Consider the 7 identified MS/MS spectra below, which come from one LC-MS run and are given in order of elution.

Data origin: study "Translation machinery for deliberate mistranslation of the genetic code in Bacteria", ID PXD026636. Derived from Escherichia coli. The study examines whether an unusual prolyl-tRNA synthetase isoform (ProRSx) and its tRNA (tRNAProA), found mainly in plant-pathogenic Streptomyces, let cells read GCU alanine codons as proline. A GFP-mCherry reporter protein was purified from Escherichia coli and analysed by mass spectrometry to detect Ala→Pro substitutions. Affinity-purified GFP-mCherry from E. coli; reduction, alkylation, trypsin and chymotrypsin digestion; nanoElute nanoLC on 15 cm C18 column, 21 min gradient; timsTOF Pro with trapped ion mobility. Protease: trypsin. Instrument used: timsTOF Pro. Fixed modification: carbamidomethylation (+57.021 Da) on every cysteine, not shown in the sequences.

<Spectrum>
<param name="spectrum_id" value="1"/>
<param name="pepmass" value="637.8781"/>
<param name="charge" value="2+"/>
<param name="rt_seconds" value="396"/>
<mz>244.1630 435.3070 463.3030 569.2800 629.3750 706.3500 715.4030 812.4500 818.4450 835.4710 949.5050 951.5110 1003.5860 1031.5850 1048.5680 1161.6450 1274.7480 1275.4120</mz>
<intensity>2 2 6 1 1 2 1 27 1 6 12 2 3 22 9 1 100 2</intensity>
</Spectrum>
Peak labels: 244.16: y2; 715.40: y7; 812.45: y8; 949.51: y9; 1048.57: y10; 1161.65: y11; 463.30: b4; 835.47: b8; 1031.59: b10; 435.31: a4; 1003.59: a10; 629.38: precursor-NH3++; 1274.75: precursor
Candidates:
- LLVHPSTSPVPK (confidence 99%)
Mass error: +1.7 ppm
Matched intensity: 96%
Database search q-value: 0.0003
Neutral mass: 1273.742 Da
Order taken from the database: S6-S8, P9-V10, P11-K12

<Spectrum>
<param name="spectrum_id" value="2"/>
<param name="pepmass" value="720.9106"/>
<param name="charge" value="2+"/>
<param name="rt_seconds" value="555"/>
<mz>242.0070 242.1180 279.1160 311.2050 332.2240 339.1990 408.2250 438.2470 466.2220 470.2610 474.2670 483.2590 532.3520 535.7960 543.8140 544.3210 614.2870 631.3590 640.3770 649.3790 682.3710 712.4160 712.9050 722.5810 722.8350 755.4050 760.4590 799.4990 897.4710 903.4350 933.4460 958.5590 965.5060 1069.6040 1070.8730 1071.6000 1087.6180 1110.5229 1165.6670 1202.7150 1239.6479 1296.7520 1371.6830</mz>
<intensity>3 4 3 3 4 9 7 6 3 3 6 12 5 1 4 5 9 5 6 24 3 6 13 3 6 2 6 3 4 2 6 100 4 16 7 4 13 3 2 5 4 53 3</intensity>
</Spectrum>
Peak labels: 332.22: y3; 532.35: y5; 760.46: y7; 958.56: y9; 543.81: y10++; 1296.75: y12; 242.12: b3; 483.26: b5; 1069.60: y10-NH3; 640.38: y12-NH3++; 466.22: b5-NH3
Candidates:
- GSPIQPTLDSLKGK (confidence 99%)
Mass error: +5.7 ppm
Matched intensity: 55%
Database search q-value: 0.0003
Neutral mass: 1439.807 Da
Order taken from the database: G1-S2, P6-T7, L8-D9, S10-L11, K12-K14

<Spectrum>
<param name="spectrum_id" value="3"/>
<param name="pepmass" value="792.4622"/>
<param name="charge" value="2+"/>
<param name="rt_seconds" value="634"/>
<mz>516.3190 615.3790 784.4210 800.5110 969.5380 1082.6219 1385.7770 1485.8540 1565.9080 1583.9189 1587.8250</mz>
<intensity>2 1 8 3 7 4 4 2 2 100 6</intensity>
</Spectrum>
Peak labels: 784.42: y7; 969.54: y9; 1082.62: y10; 1385.78: y13; 800.51: b8; 1583.92: precursor
Candidates:
- VVGFVLGKPPVSEQK (confidence 90%)
Mass error: +1.0 ppm
Matched intensity: 91%
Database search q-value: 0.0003
Neutral mass: 1582.910 Da
Order taken from the database: G3-V5, G7-K8, P9-K15

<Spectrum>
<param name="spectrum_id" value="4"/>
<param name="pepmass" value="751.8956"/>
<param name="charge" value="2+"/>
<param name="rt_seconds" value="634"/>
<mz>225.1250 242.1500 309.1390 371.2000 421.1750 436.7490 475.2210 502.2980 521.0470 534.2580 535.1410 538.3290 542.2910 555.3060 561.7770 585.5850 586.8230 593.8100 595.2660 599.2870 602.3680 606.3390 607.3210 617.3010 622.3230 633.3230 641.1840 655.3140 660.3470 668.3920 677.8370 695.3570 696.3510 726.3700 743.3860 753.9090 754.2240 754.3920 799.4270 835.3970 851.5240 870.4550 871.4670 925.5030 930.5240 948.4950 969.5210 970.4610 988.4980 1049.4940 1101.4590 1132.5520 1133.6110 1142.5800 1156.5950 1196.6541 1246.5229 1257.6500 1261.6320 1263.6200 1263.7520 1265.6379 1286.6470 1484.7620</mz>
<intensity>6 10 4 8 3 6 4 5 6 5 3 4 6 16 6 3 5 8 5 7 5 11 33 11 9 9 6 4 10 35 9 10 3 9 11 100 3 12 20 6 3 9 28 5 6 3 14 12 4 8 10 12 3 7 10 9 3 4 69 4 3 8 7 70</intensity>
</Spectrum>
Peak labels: 555.31: y5; 668.39: y6; 799.43: y7; 870.46: y8; 969.52: y9; 1261.63: y11; 695.36: y12++; 242.15: b2; 534.26: b4; 633.32: b5; 835.40: b7; 948.50: b8; 593.81: b10++; 1257.65: b11; 622.32: y11-H2O++; 225.13: b2-NH3; 743.39: precursor-NH3++; 421.18: QEY internal
Candidates:
- LQEYVAMLHTAAR (confidence 99%)
Mass error: +3.7 ppm
Matched intensity: 33%
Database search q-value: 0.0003
Neutral mass: 1501.777 Da
Order taken from the database: E3-Y4, H9-T10, A12-R13

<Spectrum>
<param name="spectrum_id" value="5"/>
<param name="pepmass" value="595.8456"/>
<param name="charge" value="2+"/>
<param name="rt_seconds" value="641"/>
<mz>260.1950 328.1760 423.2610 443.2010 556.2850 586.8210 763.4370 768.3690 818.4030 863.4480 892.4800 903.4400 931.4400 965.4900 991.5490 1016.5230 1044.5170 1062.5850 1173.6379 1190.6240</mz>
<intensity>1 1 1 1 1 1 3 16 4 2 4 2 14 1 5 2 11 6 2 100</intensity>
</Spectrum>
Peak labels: 260.20: y2; 763.44: y6; 892.48: y7; 991.55: y8; 1062.59: y9; 818.40: b7
Candidates:
- KAVEFQDILK (confidence 90%)
Mass error: +5.0 ppm
Matched intensity: 13%
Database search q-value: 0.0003
Neutral mass: 1189.677 Da
Order taken from the database: F5-D7, L9-K10

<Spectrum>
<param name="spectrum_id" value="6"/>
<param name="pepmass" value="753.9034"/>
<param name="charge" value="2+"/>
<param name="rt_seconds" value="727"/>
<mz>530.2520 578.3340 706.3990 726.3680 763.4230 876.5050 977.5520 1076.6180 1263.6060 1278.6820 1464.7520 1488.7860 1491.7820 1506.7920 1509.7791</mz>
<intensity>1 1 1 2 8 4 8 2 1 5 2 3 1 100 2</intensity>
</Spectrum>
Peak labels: 578.33: y5; 706.40: y6; 763.42: y7; 876.51: y8; 977.55: y9; 1076.62: y10; 1278.68: y12; 530.25: b5; 726.37: b7-H2O; 1506.79: precursor
Candidates:
- DLSDVTLGQFAGKR (confidence 99%)
Mass error: +5.6 ppm
Matched intensity: 93%
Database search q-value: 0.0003
Neutral mass: 1505.792 Da
Order taken from the database: D1-L2, S3-D4, F10-R14

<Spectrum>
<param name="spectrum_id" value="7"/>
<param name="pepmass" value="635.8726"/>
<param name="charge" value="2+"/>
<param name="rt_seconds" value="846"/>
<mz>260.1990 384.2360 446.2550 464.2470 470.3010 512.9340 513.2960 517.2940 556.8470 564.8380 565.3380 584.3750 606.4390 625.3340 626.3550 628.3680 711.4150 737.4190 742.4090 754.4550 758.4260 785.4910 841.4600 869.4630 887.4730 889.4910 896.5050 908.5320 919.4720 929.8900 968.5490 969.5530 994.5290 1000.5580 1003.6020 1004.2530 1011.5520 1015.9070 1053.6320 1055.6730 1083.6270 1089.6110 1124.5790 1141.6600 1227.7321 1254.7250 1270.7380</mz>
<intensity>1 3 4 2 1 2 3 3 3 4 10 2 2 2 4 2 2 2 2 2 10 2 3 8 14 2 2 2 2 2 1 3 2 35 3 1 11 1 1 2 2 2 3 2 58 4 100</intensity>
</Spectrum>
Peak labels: 260.20: y2; 517.29: y4; 758.43: y7; 513.30: b5; 754.46: b8; 1011.55: b10; 737.42: b8-NH3; 994.53: b10-NH3; 1270.74: precursor
Candidates:
- NIITAAGIEQIK (confidence 85%)
Mass error: +1.1 ppm
Matched intensity: 40%
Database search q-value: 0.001
Neutral mass: 1269.731 Da
Order taken from the database: N1-A5, A6-I8, E9-Q10, I11-K12